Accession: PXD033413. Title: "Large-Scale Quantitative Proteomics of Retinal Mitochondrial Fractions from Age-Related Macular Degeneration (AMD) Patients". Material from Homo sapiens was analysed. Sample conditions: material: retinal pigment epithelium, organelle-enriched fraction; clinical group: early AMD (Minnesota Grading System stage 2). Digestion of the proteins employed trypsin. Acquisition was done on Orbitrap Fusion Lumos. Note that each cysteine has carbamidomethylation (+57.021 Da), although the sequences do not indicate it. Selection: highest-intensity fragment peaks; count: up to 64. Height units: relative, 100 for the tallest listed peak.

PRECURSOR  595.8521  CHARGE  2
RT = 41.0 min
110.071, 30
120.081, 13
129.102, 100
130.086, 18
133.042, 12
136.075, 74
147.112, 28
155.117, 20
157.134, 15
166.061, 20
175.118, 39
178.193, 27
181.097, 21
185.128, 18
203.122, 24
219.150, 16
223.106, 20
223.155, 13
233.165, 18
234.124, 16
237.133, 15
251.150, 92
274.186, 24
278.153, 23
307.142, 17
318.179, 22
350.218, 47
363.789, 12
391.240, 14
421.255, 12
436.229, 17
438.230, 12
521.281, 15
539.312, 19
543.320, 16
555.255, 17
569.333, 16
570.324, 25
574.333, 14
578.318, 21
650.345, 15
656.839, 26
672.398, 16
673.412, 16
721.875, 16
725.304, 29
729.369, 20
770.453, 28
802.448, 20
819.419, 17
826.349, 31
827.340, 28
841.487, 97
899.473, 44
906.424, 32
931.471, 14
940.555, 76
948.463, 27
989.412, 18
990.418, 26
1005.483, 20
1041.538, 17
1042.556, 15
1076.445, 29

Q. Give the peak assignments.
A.
imm H: 110.071
y1: 175.118
a2: 223.155
b2: 251.150
b3: 350.218
b4: 421.255
y10 2+: 539.312
y7: 770.453
b8: 802.448
y8: 841.487
y9: 940.555

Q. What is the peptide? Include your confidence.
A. {"LHVAVAPNTLR": "confident"}

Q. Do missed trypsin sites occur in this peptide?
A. Missed cleavages: none.

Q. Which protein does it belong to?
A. Sialoadhesin (SIGLEC1, Q9BZZ2), residues 1041 to 1051.